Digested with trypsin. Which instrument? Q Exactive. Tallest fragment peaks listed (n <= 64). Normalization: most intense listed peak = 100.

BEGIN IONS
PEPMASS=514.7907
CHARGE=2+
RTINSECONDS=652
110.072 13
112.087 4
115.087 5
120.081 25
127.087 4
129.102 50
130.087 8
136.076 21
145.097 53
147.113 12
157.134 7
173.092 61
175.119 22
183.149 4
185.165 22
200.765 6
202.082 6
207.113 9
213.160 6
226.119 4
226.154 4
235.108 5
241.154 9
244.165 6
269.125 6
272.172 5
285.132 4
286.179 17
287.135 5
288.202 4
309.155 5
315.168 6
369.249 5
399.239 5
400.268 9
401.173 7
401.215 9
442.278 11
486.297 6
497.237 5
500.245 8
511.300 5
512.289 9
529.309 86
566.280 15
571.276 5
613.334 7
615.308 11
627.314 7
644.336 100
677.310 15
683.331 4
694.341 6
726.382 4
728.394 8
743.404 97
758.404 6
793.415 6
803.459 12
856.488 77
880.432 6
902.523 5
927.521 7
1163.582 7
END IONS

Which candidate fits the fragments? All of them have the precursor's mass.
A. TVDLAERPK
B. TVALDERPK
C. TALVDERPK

TALVDERPK (C). The number of matched b and y ions is 5 for A, 6 for B and 10 for C.

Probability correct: 0.99
Identified fragments: 147.11 = y1 | 244.17 = y2 | 400.27 = y3 | 529.31 = y4 | 644.34 = y5 | 743.40 = y6 | 856.49 = y7 | 927.52 = y8 | 173.09 = b2 | 286.18 = b3 | 129.10 = y1-18 | 130.09 = y1-17 | 226.15 = y2-18 | 511.30 = y4-18 | 627.31 = y5-17 | 726.38 = y6-17 | 145.10 = a2 | 185.17 = LV-28 internal | 213.16 = LV internal | 500.25 = VDER internal | 112.09 = immonium R-17